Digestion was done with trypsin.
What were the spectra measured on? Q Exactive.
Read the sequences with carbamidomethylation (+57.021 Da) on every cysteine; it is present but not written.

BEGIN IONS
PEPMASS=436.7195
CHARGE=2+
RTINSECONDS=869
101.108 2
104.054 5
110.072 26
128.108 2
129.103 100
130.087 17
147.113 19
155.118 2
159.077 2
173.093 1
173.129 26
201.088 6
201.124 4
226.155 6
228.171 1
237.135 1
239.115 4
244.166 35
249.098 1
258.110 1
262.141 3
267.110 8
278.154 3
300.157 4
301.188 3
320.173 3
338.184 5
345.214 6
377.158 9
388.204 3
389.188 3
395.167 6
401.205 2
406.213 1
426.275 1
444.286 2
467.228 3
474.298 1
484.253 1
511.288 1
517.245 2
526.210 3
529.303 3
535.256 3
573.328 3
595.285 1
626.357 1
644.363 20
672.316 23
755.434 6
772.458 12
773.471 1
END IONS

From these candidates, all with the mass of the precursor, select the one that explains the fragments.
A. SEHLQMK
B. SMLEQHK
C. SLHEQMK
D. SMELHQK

C, i.e. SLHEQMK. Counting the matched b and y ions gives 5 for A, 1 for B, 9 for C and 1 for D.

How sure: secure, 99%
Explained peaks: 101.108 = K immonium; 104.054 = M immonium; 110.072 = H immonium; 129.103 = y1-H2O; 130.087 = y1-NH3; 147.113 = y1; 173.129 = a2; 201.124 = b2; 278.154 = y2; 320.173 = b3-H2O; 338.184 = b3; 377.158 = internal-HEQ-H2O; 388.204 = y3-H2O; 389.188 = y3-NH3; 395.167 = internal-HEQ; 406.213 = y3; 467.228 = b4; 517.245 = y4-H2O; 526.210 = internal-HEQM; 535.256 = y4; 595.285 = b5; 672.316 = y5
Apparently also in the isolation window: VKAEVTPK [z=2] - 228.171 = b2; 244.166 = y2; 345.214 = y3; 444.286 = y4; 573.328 = y5; 644.363 = y6; 772.458 = y7